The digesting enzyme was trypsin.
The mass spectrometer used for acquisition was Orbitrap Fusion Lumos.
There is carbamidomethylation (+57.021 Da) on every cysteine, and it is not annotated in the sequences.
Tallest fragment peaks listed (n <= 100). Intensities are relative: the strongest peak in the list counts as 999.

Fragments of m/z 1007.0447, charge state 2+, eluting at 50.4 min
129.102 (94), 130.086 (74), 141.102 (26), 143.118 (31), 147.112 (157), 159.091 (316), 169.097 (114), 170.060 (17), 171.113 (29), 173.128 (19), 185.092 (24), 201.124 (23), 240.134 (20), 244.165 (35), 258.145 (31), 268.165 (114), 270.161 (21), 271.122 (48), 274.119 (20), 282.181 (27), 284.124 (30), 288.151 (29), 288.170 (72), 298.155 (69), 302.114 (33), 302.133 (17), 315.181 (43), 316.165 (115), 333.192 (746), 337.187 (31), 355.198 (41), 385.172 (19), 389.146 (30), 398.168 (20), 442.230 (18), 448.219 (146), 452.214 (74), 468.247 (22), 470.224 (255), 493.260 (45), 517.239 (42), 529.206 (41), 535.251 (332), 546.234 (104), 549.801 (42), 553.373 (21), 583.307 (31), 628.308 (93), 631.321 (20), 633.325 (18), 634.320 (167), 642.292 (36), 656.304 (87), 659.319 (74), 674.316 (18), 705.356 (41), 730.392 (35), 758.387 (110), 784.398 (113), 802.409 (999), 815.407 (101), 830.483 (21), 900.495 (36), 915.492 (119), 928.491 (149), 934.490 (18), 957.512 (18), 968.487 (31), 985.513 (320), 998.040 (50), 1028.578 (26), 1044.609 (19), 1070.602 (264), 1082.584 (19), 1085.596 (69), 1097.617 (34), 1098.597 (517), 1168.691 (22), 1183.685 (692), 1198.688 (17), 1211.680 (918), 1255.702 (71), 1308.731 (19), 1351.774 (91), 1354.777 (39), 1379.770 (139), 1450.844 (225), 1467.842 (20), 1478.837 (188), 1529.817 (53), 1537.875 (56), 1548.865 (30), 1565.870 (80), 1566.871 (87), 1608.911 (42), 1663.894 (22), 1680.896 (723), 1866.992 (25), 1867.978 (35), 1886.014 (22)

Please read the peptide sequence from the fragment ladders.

The precursor is at m/z 1007.0447, its charge is 2+, and its neutral mass is 2012.075 Da.

y ions read from the C-terminal end; the starting point is water plus a proton (19.018):
y1 147.112: +128.094 = K
y2 333.192: +186.080 = W
y3 448.219: +115.027 = D
y4 535.251: +87.032 = S
y5 634.320: +99.069 = V
y6 705.356: +71.036 = A
y7 802.409: +97.053 = P
y8 915.492: +113.083 = L/I
y9 1028.578: +113.086 = L/I
y10 1085.596: +57.018 = G
y11 1198.688: +113.092 = L/I
y12 1255.702: +57.014 = G
y13 1354.777: +99.075 = V
Last y ion to whole peptide (MH+): 658.31 = a stretch that the mass alone does not identify

Start at 1.007 (a proton) and follow the b series from the N-terminus:
b2 288.151: +287.144 = possibly M + R, or T + W (order not shown)
b4 546.234: +258.083 = perhaps E + E
b5 659.319: +113.085 = L/I
b6 758.387: +99.068 = V
b7 815.407: +57.020 = G
b8 928.491: +113.084 = L/I
b9 985.513: +57.022 = G
b10 1098.597: +113.084 = L/I
b11 1211.680: +113.083 = L/I
b12 1308.731: +97.051 = P
b13 1379.770: +71.039 = A
b14 1478.837: +99.067 = V
b15 1565.870: +87.033 = S
b16 1680.896: +115.026 = D
b17 1866.992: +186.096 = W
Going from the last b ion to the whole peptide (MH+ minus water): 128.08 = K

Partial sequence: [287.144 Da][258.083 Da]LVGLGLLPAVSDWK. L = Leu or Ile.

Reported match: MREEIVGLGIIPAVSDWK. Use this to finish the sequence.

287.144 = MR (calculated 287.142)
258.083 = EE (calculated 258.085)
Calculated mass 2012.076 Da; observed 2012.075 Da.

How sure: confident
What each peak is: 147.112 y1, 333.192 y2, 448.219 y3, 535.251 y4, 634.320 y5, 705.356 y6, 802.409 y7, 915.492 y8, 1028.578 y9, 1085.596 y10, 1198.688 y11, 1255.702 y12, 1354.777 y13, 288.151 b2, 546.234 b4, 659.319 b5, 758.387 b6, 815.407 b7, 928.491 b8, 985.513 b9, 493.260 b9²⁺, 1098.597 b10, 549.801 b10²⁺, 1211.680 b11, 1308.731 b12, 1379.770 b13, 1478.837 b14, 1565.870 b15, 1680.896 b16, 1866.992 b17, 129.102 y1-H2O, 130.086 y1-NH3, 315.181 y2-H2O, 316.165 y2-NH3, 517.239 y4-H2O, 784.398 y7-H2O, 271.122 b2-NH3, 529.206 b4-NH3, 642.292 b5-NH3, 968.487 b9-NH3, 631.321 a5, 730.392 a6, 900.495 a8, 957.512 a9, 1070.602 a10, 1183.685 a11, 1351.774 a13, 1450.844 a14, 1537.875 a15, 998.040 precursor-H2O²⁺, 141.102 internal PA-CO, 169.097 internal PA, 268.165 internal PAV, 274.119 internal DW-CO, 282.181 internal IPA, 284.124 internal VSD-H2O, 302.114 internal DW, 302.133 internal VSD, 355.198 internal PAVS, 389.146 internal SDW, 470.224 internal PAVSD, 656.304 internal PAVSDW, 159.091 imm. W, 1566.871 b15 13C
Another precursor seems to contribute: GISINPDATTTITVTWVPK/2 at m/z 1007.55, with 171.113 b2, 244.165 y2, 258.145 b3, 1044.609 y9, 1529.817 y14, 1867.978 b18